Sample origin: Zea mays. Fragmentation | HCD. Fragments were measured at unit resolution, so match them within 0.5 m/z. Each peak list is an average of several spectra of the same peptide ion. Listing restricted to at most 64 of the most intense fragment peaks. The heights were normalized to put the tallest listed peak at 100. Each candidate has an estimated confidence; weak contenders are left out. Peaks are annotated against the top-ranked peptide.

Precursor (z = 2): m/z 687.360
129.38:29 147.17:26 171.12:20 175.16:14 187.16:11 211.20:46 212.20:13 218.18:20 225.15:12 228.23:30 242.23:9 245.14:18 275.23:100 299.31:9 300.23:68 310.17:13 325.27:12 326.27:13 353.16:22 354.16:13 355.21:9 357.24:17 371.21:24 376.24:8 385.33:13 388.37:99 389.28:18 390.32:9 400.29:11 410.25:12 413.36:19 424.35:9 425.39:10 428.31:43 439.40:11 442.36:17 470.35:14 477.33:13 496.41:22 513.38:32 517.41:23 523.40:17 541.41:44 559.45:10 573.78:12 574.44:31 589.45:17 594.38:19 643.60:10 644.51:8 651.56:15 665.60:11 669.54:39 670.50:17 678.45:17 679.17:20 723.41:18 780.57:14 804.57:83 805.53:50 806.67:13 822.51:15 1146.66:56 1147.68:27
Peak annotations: y1 175.16, y6 594.38, y7 723.41, y8 822.51, y11 1146.66, b2 228.23, b3 325.27, b4 439.40, b6 651.56, b7 780.57, y2-NH3 245.14, b2-NH3 211.20, prec-H2O^2 678.45, y11 iso1 1147.68
ID: ARPNLVESTSGSR [high, 99%]
Modified residues: none; Monoisotopic mass: 1372.7059 Da; Explained intensity: 21%; Bond coverage: 7 of 12; Stretches of unproven order: A1-R2, S8-S12